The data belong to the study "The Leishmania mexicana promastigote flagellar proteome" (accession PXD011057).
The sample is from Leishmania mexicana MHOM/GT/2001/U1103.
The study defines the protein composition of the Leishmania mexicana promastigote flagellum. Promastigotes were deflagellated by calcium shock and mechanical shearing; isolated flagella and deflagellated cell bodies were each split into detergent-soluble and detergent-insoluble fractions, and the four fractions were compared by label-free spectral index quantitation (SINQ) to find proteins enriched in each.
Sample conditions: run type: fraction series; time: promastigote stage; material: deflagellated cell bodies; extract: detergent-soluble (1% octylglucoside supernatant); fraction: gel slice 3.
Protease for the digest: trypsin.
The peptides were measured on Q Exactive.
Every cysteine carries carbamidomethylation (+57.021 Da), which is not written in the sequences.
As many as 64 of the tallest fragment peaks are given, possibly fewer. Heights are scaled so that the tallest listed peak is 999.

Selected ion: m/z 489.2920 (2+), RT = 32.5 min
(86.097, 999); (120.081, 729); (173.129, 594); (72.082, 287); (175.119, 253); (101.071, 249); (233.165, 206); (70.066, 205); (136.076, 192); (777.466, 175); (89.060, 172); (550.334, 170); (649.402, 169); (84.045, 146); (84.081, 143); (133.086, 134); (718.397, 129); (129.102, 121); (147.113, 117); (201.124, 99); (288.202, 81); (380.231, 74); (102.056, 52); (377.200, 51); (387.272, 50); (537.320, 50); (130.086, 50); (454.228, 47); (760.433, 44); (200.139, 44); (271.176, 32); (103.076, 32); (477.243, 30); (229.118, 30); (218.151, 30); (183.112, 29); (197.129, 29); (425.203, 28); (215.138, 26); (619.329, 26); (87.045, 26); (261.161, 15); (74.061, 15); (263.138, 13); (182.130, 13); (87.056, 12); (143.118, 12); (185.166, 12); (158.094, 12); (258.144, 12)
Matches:
#1 SLQVYVLR 0.99
Mods: none
Precursor error: -1.1 ppm
Bond coverage: 6 of 7
From protein: U3 small nucleolar RNA-associated protein 13 C-terminal domain-containing protein (LMXM_25_0430, E9AXC0)
Order not fixed by the main ion series: S1-L2
Peaks accounted for: 72.082: immonium V, 84.045: immonium Q-NH3, 86.097: immonium L/I, 101.071: immonium Q, 136.076: immonium Y, 158.094: y1-NH3, 173.129: a2, 175.119: y1, 183.112: b2-H2O, 201.124: b2, 263.138: internal-VY, 271.176: y2-NH3, 288.202: y2, 387.272: y3, 550.334: y4, 649.402: y5, 760.433: y6-NH3, 777.466: y6